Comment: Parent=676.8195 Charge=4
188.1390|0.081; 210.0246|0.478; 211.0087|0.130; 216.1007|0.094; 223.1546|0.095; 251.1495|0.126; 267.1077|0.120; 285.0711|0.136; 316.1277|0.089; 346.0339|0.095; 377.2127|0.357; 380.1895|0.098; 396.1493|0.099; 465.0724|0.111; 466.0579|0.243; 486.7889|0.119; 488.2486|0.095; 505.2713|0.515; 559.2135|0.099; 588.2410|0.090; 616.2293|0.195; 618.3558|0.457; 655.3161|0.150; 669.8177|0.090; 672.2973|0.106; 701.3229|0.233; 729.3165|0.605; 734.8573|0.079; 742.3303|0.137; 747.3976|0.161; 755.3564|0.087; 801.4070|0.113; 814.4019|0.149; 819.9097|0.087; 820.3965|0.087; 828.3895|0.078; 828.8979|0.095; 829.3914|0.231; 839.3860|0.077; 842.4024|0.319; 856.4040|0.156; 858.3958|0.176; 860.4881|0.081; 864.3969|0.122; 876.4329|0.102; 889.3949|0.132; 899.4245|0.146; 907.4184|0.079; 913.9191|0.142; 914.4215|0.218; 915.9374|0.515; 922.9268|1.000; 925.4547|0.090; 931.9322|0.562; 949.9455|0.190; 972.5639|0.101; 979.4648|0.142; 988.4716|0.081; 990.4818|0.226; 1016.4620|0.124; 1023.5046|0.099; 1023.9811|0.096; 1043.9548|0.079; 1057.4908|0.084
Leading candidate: LGYEEHIPGQTRDW(+31.99)NEELQTTR
Confidence in the match: doubtful
Interpreted peaks:
188.1390|0.081 (unknown); 210.0246|0.478 (unknown); 211.0087|0.130 (unknown); 216.1007|0.094 (unknown); 223.1546|0.095 (int(HI-CO)); 251.1495|0.126 (int(HI)); 267.1077|0.120 (int(EH)); 285.0711|0.136 (unknown); 316.1277|0.089 (unknown); 346.0339|0.095 (unknown); 377.2127|0.357 (y3); 380.1895|0.098 (int(EHI)); 396.1493|0.099 (int(EEH)); 465.0724|0.111 (unknown); 466.0579|0.243 (unknown); 486.7889|0.119 (unknown); 488.2486|0.095 (y4-NH3); 505.2713|0.515 (y4); 559.2135|0.099 (int(YEEH)); 588.2410|0.090 (unknown); 616.2293|0.195 (unknown); 618.3558|0.457 (y5); 655.3161|0.150 (int(PGQTRD)); 669.8177|0.090 (unknown); 672.2973|0.106 (unknown); 701.3229|0.233 (a6); 729.3165|0.605 (b6); 734.8573|0.079 (unknown); 742.3303|0.137 (unknown); 747.3976|0.161 (y6); 755.3564|0.087 (unknown); 801.4070|0.113 (unknown); 814.4019|0.149 (a7); 819.9097|0.087 (unknown); 820.3965|0.087 (unknown); 828.3895|0.078 (unknown); 828.8979|0.095 (unknown); 829.3914|0.231 (unknown); 839.3860|0.077 (unknown); 842.4024|0.319 (b7); 856.4040|0.156 (unknown); 858.3958|0.176 (unknown); 860.4881|0.081 (unknown); 864.3969|0.122 (y21 3+); 876.4329|0.102 (y7); 889.3949|0.132 (unknown); 899.4245|0.146 (unknown); 907.4184|0.079 (unknown); 913.9191|0.142 (unknown); 914.4215|0.218 (unknown); 915.9374|0.515 (unknown); 922.9268|1.000 (y15-H2O 2+); 925.4547|0.090 (unknown); 931.9322|0.562 (y15 2+); 949.9455|0.190 (unknown); 972.5639|0.101 (unknown); 979.4648|0.142 (y16-H2O 2+); 988.4716|0.081 (y16 2+); 990.4818|0.226 (y8); 1016.4620|0.124 (unknown); 1023.5046|0.099 (unknown); 1023.9811|0.096 (unknown); 1043.9548|0.079 (b17 2+); 1057.4908|0.084 (unknown)

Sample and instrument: Species listed for the study: Homo sapiens and Mus musculus. The digestion used trypsin. Mass spectrometer used: Q Exactive.